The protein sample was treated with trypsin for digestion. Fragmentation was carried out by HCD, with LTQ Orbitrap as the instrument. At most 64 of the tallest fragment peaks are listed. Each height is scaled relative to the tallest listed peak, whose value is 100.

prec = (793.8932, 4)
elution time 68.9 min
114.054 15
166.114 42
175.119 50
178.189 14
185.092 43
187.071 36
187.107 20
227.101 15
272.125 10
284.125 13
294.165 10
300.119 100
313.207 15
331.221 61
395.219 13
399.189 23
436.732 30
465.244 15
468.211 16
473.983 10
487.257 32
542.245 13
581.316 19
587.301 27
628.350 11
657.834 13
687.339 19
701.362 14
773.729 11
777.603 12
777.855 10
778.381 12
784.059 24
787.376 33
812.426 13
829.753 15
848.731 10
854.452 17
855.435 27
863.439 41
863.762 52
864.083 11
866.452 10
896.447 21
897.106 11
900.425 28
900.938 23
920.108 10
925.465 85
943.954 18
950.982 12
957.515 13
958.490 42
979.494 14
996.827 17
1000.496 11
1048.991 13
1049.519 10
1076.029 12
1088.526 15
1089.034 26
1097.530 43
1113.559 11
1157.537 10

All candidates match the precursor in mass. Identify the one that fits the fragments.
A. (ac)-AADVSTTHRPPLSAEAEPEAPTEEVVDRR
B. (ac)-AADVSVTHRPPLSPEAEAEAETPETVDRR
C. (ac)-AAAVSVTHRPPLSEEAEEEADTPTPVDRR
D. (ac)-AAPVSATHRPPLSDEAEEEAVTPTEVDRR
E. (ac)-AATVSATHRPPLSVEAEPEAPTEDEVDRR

B = (ac)-AADVSVTHRPPLSPEAEAEAETPETVDRR. Count of matched b and y ions: 11 for A, 24 for B, 7 for C, 9 for D and 7 for E.

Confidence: 99%
Fragment annotation: {"b3": 300.119, "y25+++": 925.465, "y2": 331.221, "y1": 175.119, "y20++": 1097.530, "b2": 185.092, "y2++": 166.114, "y26+++": 958.490, "y23+++": 863.439, "internal AD": 187.071, "y14++": 787.376, "y8++": 487.257, "y7++": 436.732, "y16++": 900.425, "b11++": 587.301, "y7-NH3": 855.435, "y20-NH3++": 1089.034, "y21+++": 784.059, "b4": 399.189, "y24+++": 896.447, "internal VS": 187.107, "y12++": 687.339, "y17++": 943.954, "y7-H2O": 854.452, "y27+++": 996.827, "b5-H2O": 468.211, "y22+++": 829.753, "y20-H2O++": 1088.526, "y2-H2O": 313.207, "b1": 114.054, "internal PE": 227.101, "b9": 979.494, "internal PETVD": 542.245, "y14-H2O++": 778.381, "b19++": 1000.496, "y5-H2O": 628.350, "internal HR": 294.165, "a3": 272.125}